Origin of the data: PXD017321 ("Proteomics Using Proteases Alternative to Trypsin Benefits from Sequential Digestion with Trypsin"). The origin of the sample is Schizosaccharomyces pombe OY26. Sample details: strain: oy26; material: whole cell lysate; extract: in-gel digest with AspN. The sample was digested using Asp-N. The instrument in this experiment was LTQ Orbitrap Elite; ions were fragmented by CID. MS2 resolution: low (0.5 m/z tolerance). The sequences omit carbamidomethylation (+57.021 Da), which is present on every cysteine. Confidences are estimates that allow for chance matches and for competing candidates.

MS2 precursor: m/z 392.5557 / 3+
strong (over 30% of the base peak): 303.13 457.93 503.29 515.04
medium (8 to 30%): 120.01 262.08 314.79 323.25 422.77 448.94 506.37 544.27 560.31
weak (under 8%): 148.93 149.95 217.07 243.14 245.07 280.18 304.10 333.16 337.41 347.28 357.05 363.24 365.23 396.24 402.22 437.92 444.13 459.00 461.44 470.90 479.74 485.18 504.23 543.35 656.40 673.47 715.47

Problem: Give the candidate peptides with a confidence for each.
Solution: FNAKVIEAGRA (99%)

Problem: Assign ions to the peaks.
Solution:
- imm. F, 120.01
- b2-17, 245.07
- b2, 262.08
- y3, 303.13
- b3, 333.16
- b6^2, 337.41
- y9-18^2, 448.94
- y9^2, 457.93
- y5, 503.29
- y5 13C, 504.23
- y10^2, 515.04
- b10^2, 544.27
- b5, 560.31
- b6, 673.47
- y7, 715.47

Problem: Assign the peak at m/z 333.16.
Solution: m/z 333.16 corresponds to b3, i.e. the first 3 residues (FNA), charge 1+.

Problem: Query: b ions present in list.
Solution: b2, b3, b5, b6 and b10.